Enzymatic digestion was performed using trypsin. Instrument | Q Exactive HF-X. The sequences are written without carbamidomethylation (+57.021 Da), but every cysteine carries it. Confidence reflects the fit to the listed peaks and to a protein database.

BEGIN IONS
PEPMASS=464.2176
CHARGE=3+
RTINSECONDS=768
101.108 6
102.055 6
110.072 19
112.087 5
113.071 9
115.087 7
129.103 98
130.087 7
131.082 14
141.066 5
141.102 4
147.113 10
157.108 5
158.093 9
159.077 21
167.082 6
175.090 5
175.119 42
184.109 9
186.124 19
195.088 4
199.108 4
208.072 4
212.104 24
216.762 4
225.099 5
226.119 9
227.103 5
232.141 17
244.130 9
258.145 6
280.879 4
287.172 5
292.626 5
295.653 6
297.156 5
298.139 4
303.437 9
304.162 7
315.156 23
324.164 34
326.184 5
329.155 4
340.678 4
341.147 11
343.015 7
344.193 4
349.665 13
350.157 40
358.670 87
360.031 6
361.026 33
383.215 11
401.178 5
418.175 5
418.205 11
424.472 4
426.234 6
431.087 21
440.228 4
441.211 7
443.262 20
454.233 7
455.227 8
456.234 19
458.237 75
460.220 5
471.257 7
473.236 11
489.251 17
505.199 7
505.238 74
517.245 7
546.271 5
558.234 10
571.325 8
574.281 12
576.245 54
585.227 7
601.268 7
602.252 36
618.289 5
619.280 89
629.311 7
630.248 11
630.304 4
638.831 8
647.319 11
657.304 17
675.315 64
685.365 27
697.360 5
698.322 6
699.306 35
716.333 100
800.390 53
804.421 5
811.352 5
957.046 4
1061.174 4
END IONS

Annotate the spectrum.
ion	m/z
imm K	101.11
imm E	102.06
imm R-NH3	112.09
a2	131.08
b2-H2O	141.07
y1-H2O	157.11
y1-NH3	158.09
b2	159.08
y1	175.12
int PN-CO	184.11
int GK	186.12
int PN	212.10
int KE	258.15
b3	287.17
y2	304.16
b6-H2O++	329.16
y6-H2O++	349.67
y6-NH3++	350.16
y6++	358.67
y3-NH3	401.18
int KEC	418.18
y3	418.21
y4	505.24
int KECV	517.25
b5-H2O	558.23
b5	576.25
y5-H2O	601.27
y5-NH3	602.25
y5	619.28
a6	647.32
b6-H2O	657.30
b6	675.32
y6-H2O	698.32
y6-NH3	699.31
y6	716.33

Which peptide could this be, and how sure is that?
TGKECVPNSNER (prob. 0.99)

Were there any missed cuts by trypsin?
Cleavage did not occur after K3; the total is 1.

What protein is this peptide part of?
Serotransferrin (TF, Q29443, Bos taurus), residues 528 to 539.